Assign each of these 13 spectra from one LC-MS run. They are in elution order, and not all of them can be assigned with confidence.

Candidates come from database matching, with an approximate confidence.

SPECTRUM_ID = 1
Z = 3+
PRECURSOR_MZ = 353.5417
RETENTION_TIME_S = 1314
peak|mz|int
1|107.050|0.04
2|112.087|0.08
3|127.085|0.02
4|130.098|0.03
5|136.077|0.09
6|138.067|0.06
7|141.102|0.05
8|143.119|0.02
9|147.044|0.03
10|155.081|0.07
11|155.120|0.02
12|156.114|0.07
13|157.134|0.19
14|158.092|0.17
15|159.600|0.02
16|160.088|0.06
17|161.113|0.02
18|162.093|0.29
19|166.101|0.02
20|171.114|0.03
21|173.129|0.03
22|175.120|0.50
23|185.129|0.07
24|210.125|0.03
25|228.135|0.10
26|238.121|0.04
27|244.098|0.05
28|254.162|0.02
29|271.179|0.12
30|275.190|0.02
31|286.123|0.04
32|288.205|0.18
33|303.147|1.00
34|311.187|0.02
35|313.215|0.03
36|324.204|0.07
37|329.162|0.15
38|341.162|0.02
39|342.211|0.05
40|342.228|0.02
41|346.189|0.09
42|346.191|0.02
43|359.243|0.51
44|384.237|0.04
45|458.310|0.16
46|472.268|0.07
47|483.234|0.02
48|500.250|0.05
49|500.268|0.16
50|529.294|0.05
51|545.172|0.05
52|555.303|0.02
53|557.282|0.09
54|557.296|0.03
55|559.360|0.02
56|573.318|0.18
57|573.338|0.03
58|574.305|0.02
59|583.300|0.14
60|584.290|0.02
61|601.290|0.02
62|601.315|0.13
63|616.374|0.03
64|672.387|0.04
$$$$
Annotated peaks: no ion series assigned
Top candidate: unknown

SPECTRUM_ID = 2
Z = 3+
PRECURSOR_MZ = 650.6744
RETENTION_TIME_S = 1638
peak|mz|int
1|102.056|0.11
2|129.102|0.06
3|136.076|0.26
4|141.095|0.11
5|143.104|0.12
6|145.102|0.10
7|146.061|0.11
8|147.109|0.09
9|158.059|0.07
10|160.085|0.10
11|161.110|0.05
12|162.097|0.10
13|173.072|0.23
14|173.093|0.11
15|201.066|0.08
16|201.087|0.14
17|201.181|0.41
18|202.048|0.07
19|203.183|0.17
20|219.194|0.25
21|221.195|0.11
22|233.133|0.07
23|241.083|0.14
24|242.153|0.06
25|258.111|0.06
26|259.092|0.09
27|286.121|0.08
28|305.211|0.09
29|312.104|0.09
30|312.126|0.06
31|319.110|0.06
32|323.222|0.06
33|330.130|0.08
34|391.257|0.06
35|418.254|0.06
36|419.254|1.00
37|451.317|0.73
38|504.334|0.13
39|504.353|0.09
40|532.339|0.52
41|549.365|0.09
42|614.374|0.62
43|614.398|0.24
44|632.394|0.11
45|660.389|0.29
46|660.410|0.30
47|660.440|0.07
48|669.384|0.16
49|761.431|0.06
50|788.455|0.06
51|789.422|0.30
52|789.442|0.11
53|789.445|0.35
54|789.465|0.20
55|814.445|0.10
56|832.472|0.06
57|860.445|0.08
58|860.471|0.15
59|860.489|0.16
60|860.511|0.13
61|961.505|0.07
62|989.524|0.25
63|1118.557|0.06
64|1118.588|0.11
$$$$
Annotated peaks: no ion series assigned
Top candidate: not identified

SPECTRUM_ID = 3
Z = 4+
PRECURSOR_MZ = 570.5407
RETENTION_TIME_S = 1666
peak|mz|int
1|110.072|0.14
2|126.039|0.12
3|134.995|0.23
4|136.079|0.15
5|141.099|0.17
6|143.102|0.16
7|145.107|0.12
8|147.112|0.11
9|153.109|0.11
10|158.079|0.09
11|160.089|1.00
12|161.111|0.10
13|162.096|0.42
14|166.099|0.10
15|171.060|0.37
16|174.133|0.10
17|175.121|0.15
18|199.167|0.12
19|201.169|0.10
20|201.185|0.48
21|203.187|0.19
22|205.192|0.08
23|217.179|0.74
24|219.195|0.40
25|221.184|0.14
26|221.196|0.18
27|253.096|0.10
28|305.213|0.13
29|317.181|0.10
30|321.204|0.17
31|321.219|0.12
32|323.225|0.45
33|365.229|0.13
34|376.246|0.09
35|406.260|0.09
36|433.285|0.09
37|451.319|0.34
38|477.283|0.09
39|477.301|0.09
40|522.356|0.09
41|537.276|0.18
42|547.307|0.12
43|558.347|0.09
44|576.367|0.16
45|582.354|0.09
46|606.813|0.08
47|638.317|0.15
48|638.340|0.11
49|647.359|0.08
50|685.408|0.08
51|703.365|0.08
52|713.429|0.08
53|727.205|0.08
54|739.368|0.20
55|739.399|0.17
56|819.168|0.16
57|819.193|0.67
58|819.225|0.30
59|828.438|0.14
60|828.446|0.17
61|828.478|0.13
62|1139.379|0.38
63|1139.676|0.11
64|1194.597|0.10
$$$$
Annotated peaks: no ion series assigned
Top candidate: unassigned

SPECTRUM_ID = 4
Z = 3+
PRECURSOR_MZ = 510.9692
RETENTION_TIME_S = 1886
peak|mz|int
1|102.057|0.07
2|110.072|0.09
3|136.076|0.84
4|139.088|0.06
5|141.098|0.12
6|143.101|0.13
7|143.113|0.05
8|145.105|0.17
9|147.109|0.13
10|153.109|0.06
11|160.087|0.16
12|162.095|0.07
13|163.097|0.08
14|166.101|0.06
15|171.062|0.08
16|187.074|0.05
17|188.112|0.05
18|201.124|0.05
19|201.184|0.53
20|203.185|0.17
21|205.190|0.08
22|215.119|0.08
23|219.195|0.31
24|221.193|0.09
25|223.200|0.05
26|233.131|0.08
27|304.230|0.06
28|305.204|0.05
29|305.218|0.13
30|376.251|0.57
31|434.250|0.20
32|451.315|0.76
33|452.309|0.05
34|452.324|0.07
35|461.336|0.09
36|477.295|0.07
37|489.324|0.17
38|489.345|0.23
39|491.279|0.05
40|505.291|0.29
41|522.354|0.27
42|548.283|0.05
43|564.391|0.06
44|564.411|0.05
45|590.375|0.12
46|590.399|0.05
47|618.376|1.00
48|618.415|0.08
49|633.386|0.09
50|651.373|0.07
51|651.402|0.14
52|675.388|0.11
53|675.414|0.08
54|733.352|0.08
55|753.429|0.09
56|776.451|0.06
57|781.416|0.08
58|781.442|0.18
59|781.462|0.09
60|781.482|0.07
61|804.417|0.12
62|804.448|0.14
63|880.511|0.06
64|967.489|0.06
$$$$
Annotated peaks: 451.315 [y1], 564.411 [y2], 434.250 [b1], 505.291 [b2], 618.376 [b3], 675.388 [b4], 804.448 [b5], 967.489 [b6], 477.295 [a2], 590.375 [a3], 136.076 [imm. Y]
Top candidate: (itraq8)-EALGEYLK(itraq8) (confidence 0.90) or (itraq8)-ALEYVEAK(itraq8) (confidence 0.05)

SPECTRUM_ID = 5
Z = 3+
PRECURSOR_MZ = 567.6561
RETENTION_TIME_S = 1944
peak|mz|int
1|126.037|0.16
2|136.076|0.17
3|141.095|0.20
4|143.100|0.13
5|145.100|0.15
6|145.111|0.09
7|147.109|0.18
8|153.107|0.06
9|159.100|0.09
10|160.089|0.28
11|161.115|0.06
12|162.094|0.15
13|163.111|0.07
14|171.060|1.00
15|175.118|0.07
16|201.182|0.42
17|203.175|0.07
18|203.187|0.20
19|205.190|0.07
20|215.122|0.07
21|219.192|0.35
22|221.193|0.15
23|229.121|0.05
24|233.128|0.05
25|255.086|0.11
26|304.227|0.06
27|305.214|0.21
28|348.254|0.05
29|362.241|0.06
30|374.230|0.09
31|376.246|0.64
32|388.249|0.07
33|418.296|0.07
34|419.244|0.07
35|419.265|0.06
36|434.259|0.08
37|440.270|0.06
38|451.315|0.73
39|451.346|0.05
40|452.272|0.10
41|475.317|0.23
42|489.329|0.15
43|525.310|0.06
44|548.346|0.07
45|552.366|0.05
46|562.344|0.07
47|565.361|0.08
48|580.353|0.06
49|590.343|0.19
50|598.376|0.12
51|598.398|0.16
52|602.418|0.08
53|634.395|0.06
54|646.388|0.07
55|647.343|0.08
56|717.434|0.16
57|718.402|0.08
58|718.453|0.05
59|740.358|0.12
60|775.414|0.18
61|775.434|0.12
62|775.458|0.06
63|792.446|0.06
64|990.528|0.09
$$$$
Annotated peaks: no ion series assigned
Top candidate: unidentified

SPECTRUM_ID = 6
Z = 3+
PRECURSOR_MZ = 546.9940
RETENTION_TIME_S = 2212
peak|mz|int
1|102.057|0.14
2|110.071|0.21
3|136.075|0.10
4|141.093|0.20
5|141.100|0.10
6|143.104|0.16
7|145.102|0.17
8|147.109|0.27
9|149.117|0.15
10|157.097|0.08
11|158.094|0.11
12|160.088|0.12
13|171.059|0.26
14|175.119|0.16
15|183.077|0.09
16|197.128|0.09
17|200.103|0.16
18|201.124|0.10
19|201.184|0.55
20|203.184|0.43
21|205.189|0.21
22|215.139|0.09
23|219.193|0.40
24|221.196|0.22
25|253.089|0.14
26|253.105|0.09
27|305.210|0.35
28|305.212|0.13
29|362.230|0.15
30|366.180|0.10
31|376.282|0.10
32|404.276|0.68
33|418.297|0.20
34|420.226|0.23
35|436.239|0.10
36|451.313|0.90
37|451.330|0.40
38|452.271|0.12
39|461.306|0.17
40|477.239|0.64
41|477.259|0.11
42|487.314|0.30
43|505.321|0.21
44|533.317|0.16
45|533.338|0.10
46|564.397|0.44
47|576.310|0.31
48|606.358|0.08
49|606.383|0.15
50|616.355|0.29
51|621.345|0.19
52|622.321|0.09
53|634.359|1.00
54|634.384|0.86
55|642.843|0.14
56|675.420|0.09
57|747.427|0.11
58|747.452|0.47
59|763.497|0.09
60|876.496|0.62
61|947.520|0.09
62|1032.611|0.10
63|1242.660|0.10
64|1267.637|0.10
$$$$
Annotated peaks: 451.313 [y1], 564.397 [y2], 763.497 [y4], 404.276 [b1], 505.321 [b2], 634.359 [b3], 747.452 [b4], 876.496 [b5], 947.520 [b6], 675.420 [y3-NH3], 487.314 [b2-H2O], 616.355 [b3-H2O], 376.282 [a1], 606.383 [a3], 305.210 [intact tag]
Top candidate: (itraq8)-VTELEAQLK(itraq8) (confidence 0.90)

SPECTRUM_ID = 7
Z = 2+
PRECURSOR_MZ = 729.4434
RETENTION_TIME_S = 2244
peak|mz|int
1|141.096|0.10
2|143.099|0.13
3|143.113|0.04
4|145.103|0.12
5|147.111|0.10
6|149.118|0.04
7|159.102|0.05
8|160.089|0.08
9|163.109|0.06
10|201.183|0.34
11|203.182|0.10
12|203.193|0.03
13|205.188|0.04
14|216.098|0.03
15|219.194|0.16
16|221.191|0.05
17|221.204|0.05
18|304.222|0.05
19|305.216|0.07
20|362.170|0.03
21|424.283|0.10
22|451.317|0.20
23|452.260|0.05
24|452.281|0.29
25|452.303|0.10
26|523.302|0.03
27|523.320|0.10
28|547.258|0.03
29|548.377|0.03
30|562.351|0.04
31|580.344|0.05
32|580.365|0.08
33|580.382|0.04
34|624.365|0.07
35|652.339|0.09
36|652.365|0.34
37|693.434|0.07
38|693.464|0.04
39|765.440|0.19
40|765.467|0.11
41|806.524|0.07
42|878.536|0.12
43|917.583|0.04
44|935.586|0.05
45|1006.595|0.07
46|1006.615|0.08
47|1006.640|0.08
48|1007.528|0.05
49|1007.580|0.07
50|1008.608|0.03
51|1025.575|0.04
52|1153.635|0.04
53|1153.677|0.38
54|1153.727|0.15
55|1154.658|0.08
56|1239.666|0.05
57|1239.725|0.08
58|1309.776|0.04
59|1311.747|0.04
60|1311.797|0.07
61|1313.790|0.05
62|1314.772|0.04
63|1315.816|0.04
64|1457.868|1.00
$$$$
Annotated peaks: 451.317 [y1], 580.365 [y2], 693.434 [y3], 806.524 [y4], 935.586 [y5], 1006.615 [y6], 452.281 [b1], 523.320 [b2], 652.365 [b3], 765.440 [b4], 878.536 [b5], 1007.580 [b6], 562.351 [y2-H2O], 424.283 [a1], 624.365 [a3], 305.216 [intact tag]
Top candidate: (itraq8)-FAEIIEK(itraq8) (confidence 0.99)

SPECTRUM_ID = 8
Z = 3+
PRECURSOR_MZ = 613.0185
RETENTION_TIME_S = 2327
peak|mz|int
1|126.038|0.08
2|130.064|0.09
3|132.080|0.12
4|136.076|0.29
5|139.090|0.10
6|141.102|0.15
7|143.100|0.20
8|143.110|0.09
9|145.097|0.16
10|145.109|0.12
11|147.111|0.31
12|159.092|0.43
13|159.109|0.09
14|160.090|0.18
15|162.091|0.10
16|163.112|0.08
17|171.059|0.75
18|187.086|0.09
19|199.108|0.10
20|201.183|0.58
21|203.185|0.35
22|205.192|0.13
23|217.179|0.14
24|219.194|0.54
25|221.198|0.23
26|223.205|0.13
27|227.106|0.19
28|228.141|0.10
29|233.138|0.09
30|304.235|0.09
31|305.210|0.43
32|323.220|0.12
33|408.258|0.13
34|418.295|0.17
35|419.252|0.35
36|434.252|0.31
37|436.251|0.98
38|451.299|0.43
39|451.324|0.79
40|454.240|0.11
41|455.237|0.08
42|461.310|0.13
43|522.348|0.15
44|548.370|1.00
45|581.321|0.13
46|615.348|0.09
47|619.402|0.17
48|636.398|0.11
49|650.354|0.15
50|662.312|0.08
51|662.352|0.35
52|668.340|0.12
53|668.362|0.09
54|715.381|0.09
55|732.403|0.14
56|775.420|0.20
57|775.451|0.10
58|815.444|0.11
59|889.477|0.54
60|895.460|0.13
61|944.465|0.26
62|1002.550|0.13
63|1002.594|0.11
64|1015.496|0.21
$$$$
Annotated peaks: no ion series assigned
Top candidate: unidentified

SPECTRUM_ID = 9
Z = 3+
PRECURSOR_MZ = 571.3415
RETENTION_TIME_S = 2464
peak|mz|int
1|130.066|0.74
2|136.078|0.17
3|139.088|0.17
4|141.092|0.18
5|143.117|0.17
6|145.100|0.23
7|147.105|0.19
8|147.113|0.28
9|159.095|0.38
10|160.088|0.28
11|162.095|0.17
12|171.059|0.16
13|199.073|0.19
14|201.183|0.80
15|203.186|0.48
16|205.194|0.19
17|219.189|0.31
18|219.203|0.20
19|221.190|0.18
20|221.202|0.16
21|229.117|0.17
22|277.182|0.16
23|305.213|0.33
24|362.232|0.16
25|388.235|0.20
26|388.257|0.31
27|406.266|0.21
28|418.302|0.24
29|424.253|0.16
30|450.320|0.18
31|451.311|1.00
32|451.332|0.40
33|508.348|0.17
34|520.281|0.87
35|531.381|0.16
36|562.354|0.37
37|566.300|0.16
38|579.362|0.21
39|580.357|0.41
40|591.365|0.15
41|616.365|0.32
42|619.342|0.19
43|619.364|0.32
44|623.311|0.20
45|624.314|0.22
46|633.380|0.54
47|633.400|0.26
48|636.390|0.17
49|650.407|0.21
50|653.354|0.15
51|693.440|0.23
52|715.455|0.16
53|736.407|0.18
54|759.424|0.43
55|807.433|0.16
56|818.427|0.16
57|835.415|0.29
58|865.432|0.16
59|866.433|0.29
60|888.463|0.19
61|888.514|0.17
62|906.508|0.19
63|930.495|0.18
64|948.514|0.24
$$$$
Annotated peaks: 451.311 [y1], 580.357 [y2], 693.440 [y3], 406.266 [b1], 633.380 [b3], 906.508 [b5], 562.354 [y2-H2O], 616.365 [b3-NH3], 305.213 [intact tag]
Top candidate: (itraq8)-TINWSLLEK(itraq8) (confidence 0.65) or (itraq8)-GLSATLREEK(itraq8) (confidence 0.15)

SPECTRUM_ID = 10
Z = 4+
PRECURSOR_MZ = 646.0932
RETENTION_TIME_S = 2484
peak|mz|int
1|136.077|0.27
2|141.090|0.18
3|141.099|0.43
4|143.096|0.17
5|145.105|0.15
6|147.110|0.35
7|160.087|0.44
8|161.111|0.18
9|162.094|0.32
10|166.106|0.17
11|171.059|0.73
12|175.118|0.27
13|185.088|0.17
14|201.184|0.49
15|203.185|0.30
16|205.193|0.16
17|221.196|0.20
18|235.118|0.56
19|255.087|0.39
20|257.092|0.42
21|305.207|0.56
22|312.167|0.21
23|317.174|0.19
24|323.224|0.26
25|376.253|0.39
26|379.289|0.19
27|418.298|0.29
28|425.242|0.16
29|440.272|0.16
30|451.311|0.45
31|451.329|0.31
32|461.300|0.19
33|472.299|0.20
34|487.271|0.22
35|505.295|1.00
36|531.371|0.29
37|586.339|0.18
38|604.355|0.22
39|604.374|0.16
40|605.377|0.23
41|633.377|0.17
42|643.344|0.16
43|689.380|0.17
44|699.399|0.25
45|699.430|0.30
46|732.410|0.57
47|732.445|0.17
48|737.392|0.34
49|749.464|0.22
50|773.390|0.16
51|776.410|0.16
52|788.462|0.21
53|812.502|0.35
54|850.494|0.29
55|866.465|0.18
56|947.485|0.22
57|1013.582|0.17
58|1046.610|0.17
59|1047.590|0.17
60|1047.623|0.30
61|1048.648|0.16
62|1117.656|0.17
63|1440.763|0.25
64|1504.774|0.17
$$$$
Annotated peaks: 451.311 [y1], 440.272 [y4²⁺], 418.298 [b1], 604.355 [b3], 732.410 [b4], 586.339 [b3-H2O], 136.077 [imm. Y]
Top candidate: (itraq8)-LDAQNM(ox)GYFTLQEWLK(itraq8) (confidence 0.25)

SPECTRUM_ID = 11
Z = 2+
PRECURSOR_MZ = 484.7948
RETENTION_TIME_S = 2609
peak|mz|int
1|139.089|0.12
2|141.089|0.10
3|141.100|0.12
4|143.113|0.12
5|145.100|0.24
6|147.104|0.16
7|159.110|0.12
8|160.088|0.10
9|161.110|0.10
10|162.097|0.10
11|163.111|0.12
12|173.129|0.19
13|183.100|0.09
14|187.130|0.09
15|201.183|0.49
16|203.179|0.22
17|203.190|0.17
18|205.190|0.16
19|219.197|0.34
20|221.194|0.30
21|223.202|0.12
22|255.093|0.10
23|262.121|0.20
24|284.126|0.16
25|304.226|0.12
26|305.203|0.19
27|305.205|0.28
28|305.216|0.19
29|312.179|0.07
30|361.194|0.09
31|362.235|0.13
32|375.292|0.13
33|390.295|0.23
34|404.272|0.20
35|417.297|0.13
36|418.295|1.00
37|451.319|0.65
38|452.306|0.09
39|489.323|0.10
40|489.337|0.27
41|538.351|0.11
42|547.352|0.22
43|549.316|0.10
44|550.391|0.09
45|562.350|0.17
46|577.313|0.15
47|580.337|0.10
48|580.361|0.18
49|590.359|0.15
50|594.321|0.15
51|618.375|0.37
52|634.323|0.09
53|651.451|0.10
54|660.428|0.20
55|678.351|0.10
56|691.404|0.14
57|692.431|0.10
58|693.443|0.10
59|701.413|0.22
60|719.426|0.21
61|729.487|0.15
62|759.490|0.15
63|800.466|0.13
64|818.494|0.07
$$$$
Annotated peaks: no ion series assigned
Top candidate: no confident match

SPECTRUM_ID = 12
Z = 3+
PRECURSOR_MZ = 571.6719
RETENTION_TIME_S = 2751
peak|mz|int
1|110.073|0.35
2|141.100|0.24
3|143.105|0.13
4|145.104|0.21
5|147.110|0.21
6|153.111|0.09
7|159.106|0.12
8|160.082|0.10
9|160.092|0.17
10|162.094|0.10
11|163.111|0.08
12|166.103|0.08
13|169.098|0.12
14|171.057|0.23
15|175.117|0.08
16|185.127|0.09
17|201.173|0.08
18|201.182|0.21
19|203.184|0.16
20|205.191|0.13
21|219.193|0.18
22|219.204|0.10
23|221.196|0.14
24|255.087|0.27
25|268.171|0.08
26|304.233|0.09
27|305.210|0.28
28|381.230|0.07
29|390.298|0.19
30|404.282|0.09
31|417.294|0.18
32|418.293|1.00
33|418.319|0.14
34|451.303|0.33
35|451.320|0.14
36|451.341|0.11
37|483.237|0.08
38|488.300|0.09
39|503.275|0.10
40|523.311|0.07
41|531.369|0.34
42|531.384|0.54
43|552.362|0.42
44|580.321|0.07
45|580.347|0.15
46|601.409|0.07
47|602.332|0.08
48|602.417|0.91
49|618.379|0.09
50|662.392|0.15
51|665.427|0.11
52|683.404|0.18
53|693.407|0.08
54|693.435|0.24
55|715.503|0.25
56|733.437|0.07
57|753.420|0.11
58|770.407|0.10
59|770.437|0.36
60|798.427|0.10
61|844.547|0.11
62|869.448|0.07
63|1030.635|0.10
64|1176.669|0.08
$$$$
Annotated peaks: 451.320 [y1], 552.362 [y2], 683.404 [y3], 798.427 [y4], 418.293 [b1], 531.384 [b2], 602.417 [b3], 715.503 [b4], 844.547 [b5], 268.171 [y2-NH3²⁺], 390.298 [a1], 305.210 [intact tag]
Top candidate: (itraq8)-ILALEADMTK(itraq8) (confidence 0.99)

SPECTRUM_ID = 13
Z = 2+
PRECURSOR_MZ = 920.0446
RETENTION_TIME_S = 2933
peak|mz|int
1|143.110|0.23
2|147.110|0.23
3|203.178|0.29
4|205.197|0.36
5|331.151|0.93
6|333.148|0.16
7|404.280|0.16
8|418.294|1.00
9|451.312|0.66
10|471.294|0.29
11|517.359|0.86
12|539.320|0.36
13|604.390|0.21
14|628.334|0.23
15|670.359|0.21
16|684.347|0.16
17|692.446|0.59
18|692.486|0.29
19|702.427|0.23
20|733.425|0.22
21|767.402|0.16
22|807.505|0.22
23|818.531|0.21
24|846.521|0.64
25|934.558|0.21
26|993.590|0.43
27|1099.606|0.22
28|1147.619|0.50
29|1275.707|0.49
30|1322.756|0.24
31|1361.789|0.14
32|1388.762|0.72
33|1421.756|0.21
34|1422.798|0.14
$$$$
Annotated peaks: 451.312 [y1], 692.446 [y4], 418.294 [b1], 517.359 [b2], 604.390 [b3], 733.425 [b4], 846.521 [b5], 1147.619 [b7], 1388.762 [b10]
Top candidate: (itraq8)-LVSELWDAGIK(itraq8) (confidence 0.99)

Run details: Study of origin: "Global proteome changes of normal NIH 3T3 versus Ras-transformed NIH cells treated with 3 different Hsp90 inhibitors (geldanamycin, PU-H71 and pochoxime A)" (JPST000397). The biological source of the sample is Mus musculus. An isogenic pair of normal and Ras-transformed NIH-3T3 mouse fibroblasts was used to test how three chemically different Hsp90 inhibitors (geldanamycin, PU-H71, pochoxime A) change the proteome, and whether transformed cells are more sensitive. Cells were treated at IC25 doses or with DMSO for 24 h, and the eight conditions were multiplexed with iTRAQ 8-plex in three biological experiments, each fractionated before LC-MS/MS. Recorded for this sample: material: cultured fibroblast cells; time: 24 h treatment; medium: DMEM with 10% fetal bovine serum; mixed in run: normal NIH-3T3 and Ras-transformed NIH-3T3 cells treated with vehicle (DMSO), geldanamycin, PU-H71 or pochoxime A. Digest: trypsin. The measurements were made on TripleTOF 5600.